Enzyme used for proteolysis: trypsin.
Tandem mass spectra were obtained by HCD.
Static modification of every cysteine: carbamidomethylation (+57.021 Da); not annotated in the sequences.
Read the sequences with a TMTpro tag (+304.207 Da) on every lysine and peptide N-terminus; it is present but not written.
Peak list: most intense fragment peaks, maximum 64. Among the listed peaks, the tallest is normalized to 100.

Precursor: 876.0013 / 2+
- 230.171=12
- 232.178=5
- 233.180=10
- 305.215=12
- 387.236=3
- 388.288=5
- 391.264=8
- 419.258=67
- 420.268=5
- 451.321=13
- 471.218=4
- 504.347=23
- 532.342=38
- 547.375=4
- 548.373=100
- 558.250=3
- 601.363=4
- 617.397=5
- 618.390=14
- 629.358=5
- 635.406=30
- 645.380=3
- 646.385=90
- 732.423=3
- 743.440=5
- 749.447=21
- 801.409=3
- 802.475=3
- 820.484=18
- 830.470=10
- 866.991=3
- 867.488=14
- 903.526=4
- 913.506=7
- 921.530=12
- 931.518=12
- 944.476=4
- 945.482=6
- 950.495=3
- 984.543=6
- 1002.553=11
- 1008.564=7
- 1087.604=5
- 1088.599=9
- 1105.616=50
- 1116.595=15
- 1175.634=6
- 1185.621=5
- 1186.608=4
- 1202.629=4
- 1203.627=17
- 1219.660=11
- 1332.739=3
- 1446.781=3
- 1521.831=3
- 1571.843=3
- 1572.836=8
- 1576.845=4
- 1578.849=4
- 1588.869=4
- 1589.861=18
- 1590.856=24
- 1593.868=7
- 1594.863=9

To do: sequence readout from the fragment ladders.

The precursor ion (m/z 876.0013, charge 2+) has a neutral mass of 1749.988 Da.

y fragments, read from the C-terminus, starting with one water and one proton (19.018):
y1 451.321: +432.303 = K(+304.21)
y2 548.373: +97.052 = P
y3 635.406: +87.033 = S
y4 749.447: +114.041 = N
y5 820.484: +71.037 = A
y6 921.530: +101.046 = T
y7 1008.564: +87.034 = S
y8 1105.616: +97.052 = P
y9 1219.660: +114.044 = N
y10 1332.739: +113.079 = L/I
Intact peptide (MH+) less the final y ion: 418.26 = N with the terminal +304.21

b series, reading in from the N-terminus, initial value a proton (1.007):
b1 419.258: +418.251 = N with the terminal +304.21
b2 532.342: +113.084 = L/I
b3 646.385: +114.043 = N
b4 743.440: +97.055 = P
b5 830.470: +87.030 = S
b6 931.518: +101.048 = T
b7 1002.553: +71.035 = A
b8 1116.595: +114.042 = N
b9 1203.627: +87.032 = S
The last b ion falls 529.36 short of MH+ minus water, which corresponds to a gap consistent with K(+304.21) + P

The assignment is NINPSTANSPK, and calculation gives its mass as 1749.987 Da. Caveat: nothing in these steps tells L from I.

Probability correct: 0.99
Peak identities:
  305.215 cleaved tag
  391.264 a1
  419.258 b1
  451.321 y1
  471.218 PSTAN internal
  504.347 a2
  532.342 b2
  548.373 y2
  558.250 PSTANS internal
  617.397 y3-H2O
  618.390 a3
  629.358 b3-NH3
  635.406 y3
  646.385 b3
  732.423 y4-NH3
  743.440 b4
  749.447 y4
  802.475 y5-H2O
  820.484 y5
  830.470 b5
  866.991 precursor-H2O(2+)
  867.488 precursor-NH3(2+)
  903.526 y6-H2O
  913.506 b6-H2O
  921.530 y6
  931.518 b6
  984.543 b7-H2O
  1002.553 b7
  1008.564 y7
  1087.604 y8-H2O
  1088.599 y8-NH3
  1105.616 y8
  1116.595 b8
  1175.634 a9
  1185.621 b9-H2O
  1186.608 b9-NH3
  1202.629 y9-NH3
  1203.627 b9
  1219.660 y9
  1332.739 y10